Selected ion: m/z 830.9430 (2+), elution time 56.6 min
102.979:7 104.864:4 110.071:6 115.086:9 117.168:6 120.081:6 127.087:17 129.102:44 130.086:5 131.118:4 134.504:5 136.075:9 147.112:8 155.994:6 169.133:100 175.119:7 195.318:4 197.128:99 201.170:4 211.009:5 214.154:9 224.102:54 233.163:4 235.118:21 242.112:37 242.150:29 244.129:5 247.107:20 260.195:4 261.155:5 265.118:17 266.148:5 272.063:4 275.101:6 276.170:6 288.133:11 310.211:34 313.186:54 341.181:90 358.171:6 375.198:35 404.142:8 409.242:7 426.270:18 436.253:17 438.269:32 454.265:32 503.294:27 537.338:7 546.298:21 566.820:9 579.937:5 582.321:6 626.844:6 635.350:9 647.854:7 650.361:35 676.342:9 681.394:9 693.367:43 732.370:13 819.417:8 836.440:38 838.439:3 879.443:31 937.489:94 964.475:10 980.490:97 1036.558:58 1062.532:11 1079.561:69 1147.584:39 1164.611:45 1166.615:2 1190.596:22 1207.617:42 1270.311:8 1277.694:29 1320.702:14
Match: GSPVIQVTWFK[Carbamyl]NNK (90%)
Precursor error: -1.1 ppm
Matched intensity: 49%
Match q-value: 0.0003
Protein's organism: Mus musculus
Observed mass: 1659.871 Da
Order not shown by the fragments: G1-P3
Peak labels: 120.081: immonium F | 129.102: y1-H2O | 130.086: y1-NH3 | 147.112: y1 | 224.102: b3-H2O | 242.112: b3 | 244.129: y2-NH3 | 261.155: y2 | 310.211: int PVI | 313.186: a4 | 341.181: b4 | 358.171: y3-NH3 | 375.198: y3 | 426.270: a5 | 436.253: b5-H2O | 438.269: int PVIQ | 454.265: b5 | 537.338: int PVIQV | 546.298: y4 | 582.321: b6 | 676.342: y5-NH3 | 681.394: b7 | 693.367: y5 | 879.443: y6 | 980.490: y7 | 1062.532: y8-NH3 | 1079.561: y8 | 1190.596: y9-NH3 | 1207.617: y9 | 1320.702: y10

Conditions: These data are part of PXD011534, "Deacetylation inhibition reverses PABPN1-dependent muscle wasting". This one is from Mus musculus. The study asks how reduced PABPN1 levels cause muscle wasting by comparing proteome and acetylome of mouse muscles expressing shRNA against PABPN1 with control muscles. Acetylated peptides were enriched with anti-acetyl-lysine beads and analysed alongside total proteomes. Muscle protein reduced (DTT), alkylated (IAA), trypsin-digested; acetyl-lysine peptides enriched with PTMScan immunoaffinity beads, C18 cleanup; one-hour gradient on Q Exactive HF, technical duplicates. Sample details: genotype: PABPN1 knockdown (shRNA); extract: acetyl-lysine peptide enrichment. Proteins were cut into peptides with trypsin.